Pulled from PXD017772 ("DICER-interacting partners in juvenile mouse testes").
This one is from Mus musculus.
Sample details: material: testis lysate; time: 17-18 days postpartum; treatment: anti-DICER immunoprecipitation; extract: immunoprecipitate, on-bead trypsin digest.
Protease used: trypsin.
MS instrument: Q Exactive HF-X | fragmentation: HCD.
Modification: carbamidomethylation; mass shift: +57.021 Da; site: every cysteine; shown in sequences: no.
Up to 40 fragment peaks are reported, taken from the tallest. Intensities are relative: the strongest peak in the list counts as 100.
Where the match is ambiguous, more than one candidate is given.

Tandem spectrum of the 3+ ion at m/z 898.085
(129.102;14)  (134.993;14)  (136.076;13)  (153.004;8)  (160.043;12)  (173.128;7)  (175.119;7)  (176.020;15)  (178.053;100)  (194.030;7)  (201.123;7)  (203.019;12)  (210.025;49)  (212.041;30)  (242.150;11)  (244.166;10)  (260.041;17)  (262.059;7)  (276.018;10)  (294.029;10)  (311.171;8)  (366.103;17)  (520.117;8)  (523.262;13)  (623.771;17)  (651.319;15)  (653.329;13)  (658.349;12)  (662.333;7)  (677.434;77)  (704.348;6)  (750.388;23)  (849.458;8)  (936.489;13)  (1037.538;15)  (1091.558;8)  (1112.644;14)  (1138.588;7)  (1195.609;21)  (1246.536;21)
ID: LQAESKPEESLAYPSDGGEGTGNMPK, low
Labelled peaks: y1-18 (129.10) | Y immonium (136.08) | b2 (242.15) | y2 (244.17) | y13^2+ (623.77) | y13 (1246.54)